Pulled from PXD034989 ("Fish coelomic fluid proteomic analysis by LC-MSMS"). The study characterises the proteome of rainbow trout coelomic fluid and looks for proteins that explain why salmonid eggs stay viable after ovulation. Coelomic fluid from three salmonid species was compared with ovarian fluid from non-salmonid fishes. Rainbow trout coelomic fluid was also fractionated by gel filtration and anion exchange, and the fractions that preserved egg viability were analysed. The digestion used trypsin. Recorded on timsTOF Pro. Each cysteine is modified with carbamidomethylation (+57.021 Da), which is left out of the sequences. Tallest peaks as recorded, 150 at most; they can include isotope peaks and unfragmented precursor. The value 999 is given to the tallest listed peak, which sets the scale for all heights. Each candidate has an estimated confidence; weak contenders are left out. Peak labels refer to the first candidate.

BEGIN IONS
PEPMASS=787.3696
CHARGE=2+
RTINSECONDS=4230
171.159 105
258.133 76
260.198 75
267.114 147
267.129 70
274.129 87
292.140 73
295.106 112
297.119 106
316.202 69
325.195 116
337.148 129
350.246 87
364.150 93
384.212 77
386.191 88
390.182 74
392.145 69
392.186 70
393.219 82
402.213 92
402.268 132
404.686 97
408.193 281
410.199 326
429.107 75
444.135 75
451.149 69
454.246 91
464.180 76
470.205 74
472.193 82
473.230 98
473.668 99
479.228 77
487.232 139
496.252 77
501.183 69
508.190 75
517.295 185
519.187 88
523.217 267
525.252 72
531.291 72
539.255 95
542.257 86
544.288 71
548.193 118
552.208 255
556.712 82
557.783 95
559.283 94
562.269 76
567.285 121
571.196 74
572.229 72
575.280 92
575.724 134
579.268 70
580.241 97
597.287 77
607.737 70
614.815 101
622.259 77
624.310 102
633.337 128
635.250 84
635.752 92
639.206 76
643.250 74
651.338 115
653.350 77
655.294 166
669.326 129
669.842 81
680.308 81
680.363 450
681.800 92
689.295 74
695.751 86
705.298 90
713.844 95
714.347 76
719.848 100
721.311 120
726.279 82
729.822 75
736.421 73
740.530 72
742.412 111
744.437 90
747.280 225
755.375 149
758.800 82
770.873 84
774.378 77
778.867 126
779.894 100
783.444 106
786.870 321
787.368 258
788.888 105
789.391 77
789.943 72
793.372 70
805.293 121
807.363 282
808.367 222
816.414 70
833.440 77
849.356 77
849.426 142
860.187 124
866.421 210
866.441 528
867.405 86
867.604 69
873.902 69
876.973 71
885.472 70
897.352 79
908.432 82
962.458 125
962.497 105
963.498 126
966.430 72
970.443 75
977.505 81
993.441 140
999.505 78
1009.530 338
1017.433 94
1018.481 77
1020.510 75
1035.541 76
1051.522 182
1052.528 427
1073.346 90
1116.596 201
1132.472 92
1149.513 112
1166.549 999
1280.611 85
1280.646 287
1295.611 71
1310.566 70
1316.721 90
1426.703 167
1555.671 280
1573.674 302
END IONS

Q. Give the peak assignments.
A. 402.268 -> y4, 517.295 -> y5, 680.363 -> y6, 866.441 -> y7, 1051.522 -> y9, 1166.549 -> y10, 1426.703 -> y12, 713.844 -> y12++, 295.106 -> b2, 408.193 -> b3, 523.217 -> b4, 580.241 -> b5, 849.426 -> y7-NH3, 1149.513 -> y10-NH3, 390.182 -> b3-H2O, 993.441 -> b8-CH4SO, 1310.566 -> b11-H2O, 267.114 -> a2, 778.867 -> precursor-NH3++, 787.368 -> precursor++, 714.347 -> y12++ iso1

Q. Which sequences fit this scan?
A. M(+15.99)FIDGQWYDGVVK (confidence 0.99)